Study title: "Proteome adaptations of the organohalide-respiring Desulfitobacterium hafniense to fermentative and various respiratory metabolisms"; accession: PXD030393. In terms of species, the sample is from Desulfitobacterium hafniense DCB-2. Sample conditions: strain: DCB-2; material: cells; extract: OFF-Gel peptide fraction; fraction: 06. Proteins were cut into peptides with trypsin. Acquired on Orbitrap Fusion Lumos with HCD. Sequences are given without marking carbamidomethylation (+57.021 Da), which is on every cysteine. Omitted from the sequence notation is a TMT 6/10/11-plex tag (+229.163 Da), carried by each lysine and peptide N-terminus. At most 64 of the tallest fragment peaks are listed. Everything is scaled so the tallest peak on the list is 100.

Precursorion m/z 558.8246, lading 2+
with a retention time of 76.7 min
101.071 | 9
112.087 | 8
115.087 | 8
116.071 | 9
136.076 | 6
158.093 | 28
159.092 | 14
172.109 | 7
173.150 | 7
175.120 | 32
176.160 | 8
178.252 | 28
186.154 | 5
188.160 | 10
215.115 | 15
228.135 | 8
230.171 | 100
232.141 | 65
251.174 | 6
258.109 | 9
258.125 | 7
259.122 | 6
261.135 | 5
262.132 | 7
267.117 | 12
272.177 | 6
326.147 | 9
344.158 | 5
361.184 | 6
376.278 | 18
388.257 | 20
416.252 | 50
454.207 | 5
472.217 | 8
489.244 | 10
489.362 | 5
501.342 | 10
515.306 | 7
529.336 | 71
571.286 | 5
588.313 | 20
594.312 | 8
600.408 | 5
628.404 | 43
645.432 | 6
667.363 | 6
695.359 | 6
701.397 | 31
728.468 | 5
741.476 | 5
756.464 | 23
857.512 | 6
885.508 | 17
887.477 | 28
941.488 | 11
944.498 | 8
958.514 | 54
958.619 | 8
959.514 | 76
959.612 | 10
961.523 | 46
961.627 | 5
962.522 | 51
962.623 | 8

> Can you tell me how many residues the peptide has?
Residue count: 7.

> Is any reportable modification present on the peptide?
Modifications to report: none.

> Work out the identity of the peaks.
101.071 Imm-Q, 112.087 Imm-R-NH3, 158.093 y1-NH3+, 159.092 Imm-W, 175.120 y1+, 215.115 y2-NH3+, 228.135 int(VQ), 230.171 tag ion, 232.141 y2+, 258.109 int(QE), 344.158 y3-NH3+, 361.184 y3+, 388.257 a1+, 416.252 b1+, 472.217 y4-NH3+, 489.244 y4+, 501.342 a2+, 529.336 b2+, 571.286 y5-NH3+, 588.313 y5+, 600.408 a3+, 628.404 b3+, 701.397 y6+, 728.468 a4+, 756.464 b4+, 857.512 a5+, 885.508 b5+

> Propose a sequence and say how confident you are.
WIVQEGR, probability 99%